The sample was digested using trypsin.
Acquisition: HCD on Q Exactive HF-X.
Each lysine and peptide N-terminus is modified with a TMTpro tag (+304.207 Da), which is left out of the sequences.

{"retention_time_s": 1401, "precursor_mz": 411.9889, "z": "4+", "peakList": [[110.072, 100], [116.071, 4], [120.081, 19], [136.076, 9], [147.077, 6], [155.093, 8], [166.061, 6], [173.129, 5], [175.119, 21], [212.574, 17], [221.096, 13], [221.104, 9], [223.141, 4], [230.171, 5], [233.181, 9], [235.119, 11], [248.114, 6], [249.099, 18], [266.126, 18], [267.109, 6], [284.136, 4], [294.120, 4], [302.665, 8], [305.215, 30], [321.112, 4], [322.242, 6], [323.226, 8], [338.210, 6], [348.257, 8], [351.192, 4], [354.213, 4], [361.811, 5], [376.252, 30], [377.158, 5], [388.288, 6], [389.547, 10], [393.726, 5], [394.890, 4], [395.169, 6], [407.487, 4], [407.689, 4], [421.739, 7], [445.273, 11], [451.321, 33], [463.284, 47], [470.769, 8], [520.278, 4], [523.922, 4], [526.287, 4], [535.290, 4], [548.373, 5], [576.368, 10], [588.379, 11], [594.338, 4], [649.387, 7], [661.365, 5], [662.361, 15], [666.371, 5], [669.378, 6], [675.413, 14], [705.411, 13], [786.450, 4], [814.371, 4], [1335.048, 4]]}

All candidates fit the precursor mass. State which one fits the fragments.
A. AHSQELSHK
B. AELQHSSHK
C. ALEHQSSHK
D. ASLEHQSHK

Answer: D

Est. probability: 0.99
Labelled peaks: 451.321 y1; 588.379 y2; 675.413 y3; 338.210 y3²⁺; 470.769 y5²⁺; 535.290 y6²⁺; 394.890 y7³⁺; 376.252 b1; 463.284 b2; 576.368 b3; 705.411 b4; 421.739 b5²⁺; 786.450 y4-NH3; 393.726 y4-NH3²⁺; 526.287 y6-H2O²⁺; 445.273 b2-H2O; 520.278 b7-H2O²⁺; 348.257 a1; 548.373 a3; 407.487 precursor-H2O⁴⁺; 249.099 EH-H2O internal; 266.126 HQ internal; 267.109 EH internal; 377.158 EHQ-H2O internal; 395.169 EHQ internal; 110.072 H immonium; 305.215 whole tag